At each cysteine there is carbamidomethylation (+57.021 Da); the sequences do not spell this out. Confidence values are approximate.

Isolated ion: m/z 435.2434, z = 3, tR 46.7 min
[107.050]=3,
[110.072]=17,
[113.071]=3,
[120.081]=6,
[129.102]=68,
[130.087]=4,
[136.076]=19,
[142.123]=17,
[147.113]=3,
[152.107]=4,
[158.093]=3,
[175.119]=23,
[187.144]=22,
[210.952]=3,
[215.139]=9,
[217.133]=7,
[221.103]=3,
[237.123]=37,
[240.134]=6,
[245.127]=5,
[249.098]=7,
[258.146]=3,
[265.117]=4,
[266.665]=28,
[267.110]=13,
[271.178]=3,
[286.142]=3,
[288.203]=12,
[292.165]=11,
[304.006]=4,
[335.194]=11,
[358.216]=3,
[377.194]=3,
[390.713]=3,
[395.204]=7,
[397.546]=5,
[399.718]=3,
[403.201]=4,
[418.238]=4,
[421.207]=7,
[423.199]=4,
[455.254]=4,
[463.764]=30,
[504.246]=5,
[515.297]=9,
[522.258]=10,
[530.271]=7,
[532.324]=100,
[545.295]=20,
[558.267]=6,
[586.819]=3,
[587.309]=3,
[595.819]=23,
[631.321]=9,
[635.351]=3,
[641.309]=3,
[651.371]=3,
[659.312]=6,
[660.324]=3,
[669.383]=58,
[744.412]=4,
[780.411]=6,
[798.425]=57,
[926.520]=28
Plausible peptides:
1. ITYKEHPFLR [0.99]
Formula: C62H94N16O15
Precursor mass error: -0.1 ppm
Protein: cytochrome-c oxidase (fixN, A0AAI8MQD0)
Protein's organism: Helicobacter cinaedi
Observed mass: 1302.708 Da
Order not shown by the fragments: P7-F8
What each peak is: 110.07 [imm(H)], 120.08 [imm(F)], 136.08 [imm(Y)], 158.09 [y1-NH3], 175.12 [y1], 187.14 [a2], 215.14 [b2], 217.13 [internal-PF-CO], 237.12 [internal-TY-CO], 240.13 [internal-KE-H2O], 245.13 [internal-PF], 249.10 [internal-EH-H2O], 258.15 [internal-KE], 265.12 [internal-TY], 266.67 [y4^2], 267.11 [internal-EH], 271.18 [y2-NH3], 288.20 [y2], 292.17 [internal-YK], 335.19 [y5^2], 377.19 [internal-KEH-H2O], 390.71 [y6-H2O^2], 395.20 [internal-KEH], 397.55 [y9^3], 399.72 [y6^2], 421.21 [internal-YKE], 455.25 [y7-NH3^2], 463.76 [y7^2], 515.30 [y4-NH3], 522.26 [internal-TYKE], 532.32 [y4], 545.30 [y8^2], 558.27 [internal-YKEH], 586.82 [y9-H2O^2], 587.31 [y9-NH3^2], 595.82 [y9^2], 669.38 [y5], 780.41 [y6-H2O], 798.43 [y6], 926.52 [y7]

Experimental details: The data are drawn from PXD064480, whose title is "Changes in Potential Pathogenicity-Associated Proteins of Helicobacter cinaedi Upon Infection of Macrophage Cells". Taxonomy: Helicobacter cinaedi CCUG 18818 = ATCC BAA-847. Sample conditions: strain: ATCC BAA-847. Cleaved with trypsin. Measured on Q Exactive HF.